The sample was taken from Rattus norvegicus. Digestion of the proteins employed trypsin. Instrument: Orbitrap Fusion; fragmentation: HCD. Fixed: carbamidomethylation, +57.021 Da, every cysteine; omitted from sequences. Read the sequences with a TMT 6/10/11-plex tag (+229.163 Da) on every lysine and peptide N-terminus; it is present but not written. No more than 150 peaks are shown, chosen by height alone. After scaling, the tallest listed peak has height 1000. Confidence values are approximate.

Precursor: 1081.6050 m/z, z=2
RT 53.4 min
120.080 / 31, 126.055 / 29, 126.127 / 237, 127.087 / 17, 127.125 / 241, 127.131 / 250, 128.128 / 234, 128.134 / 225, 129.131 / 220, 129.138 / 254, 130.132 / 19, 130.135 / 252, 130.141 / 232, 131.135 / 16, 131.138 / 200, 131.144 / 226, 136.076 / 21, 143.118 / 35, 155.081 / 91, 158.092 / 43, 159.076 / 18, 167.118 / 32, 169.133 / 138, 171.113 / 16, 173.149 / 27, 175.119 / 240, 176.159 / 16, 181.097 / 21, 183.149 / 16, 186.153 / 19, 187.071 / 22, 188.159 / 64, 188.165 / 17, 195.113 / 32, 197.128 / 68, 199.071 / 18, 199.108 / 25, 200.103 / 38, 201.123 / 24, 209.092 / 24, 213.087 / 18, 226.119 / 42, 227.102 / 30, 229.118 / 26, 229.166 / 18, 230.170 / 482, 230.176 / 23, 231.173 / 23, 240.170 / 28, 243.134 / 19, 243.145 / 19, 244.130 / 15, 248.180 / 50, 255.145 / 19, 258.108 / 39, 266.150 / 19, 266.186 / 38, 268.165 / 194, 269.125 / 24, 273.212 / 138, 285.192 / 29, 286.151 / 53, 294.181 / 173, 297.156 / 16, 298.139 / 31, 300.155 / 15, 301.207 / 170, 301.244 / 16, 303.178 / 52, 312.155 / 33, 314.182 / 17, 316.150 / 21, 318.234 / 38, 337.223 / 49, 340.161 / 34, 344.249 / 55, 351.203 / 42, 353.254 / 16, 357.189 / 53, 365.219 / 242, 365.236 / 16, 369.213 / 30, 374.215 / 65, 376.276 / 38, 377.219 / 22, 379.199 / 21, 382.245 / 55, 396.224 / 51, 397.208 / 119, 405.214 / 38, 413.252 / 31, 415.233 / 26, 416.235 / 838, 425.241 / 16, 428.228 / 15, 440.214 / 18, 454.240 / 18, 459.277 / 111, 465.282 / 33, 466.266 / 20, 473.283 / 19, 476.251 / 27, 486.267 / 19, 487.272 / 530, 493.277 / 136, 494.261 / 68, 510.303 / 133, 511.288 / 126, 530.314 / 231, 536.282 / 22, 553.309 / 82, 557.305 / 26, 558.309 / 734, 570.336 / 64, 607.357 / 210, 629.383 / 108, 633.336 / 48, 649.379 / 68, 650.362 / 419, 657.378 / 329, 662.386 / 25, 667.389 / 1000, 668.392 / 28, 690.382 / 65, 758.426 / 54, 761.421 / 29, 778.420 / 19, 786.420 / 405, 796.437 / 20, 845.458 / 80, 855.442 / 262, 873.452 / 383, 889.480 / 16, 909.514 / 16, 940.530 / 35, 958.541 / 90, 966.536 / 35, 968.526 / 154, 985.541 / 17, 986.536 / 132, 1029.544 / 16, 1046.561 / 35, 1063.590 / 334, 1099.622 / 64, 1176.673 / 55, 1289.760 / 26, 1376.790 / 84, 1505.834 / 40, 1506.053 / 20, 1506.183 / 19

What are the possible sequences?
ADAAVESLIPGLEPPVAQR [99%]

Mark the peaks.
mz,ion
126.13,tag reporter
127.09,internal PG-CO
127.13,tag reporter
127.13,tag reporter
128.13,tag reporter
128.13,tag reporter
129.13,tag reporter
129.14,tag reporter
130.13,tag reporter
130.14,tag reporter
130.14,tag reporter
131.14,tag reporter
131.14,tag reporter
131.14,tag reporter
143.12,internal AV-CO
155.08,internal PG
158.09,y1-NH3
159.08,internal DA-CO
167.12,internal PP-CO
169.13,internal PV-CO
171.11,internal AV
175.12,y1
187.07,internal DA
195.11,internal PP
197.13,internal PV
199.11,internal EP-CO
200.10,internal AQ
201.12,internal SL
209.09,internal EP-H2O
227.10,internal EP
229.12,internal VE
230.17,tag ion
231.17,tag ion M+1
243.13,internal LE
258.11,internal DAA
268.17,internal IPG
273.21,a1
286.15,y2-NH3
294.18,internal PPV
298.14,internal VES-H2O
300.16,internal AVE
301.21,b1
303.18,y2
316.15,internal VES
357.19,y3-NH3
365.22,internal PPVA
374.22,y3
396.22,internal PVAQ
397.21,internal PGLE
416.24,b2
459.28,a3
473.28,y4
487.27,b3
493.28,internal PPVAQ
494.26,internal PGLEP
530.31,a4
553.31,y5-NH3
558.31,b4
570.34,y5
629.38,a5
650.36,y6-NH3
657.38,b5
667.39,y6
668.39,y6 M+1
758.43,a6
778.42,y7-H2O
786.42,b6
796.44,y7
845.46,a7
855.44,b7-H2O
873.45,b7
909.51,y8
958.54,a8
966.54,y9
968.53,b8-H2O
986.54,b8
1046.56,y10-NH3
1063.59,y10
1099.62,b9
1176.67,y11
1289.76,y12
1376.79,y13
1505.83,y14

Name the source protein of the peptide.
AP2-associated protein kinase 1 (Aak1, P0C1X8), residues 826 to 844.

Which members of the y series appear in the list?
y1, y2, y3, y4, y5, y6, y7, y8, y9, y10, y11, y12, y13 and y14.

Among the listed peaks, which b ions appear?
b1, b2, b3, b4, b5, b6, b7, b8 and b9.

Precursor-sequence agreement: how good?
m/z calculated: 1081.6046. Resulting error: +0.4 ppm.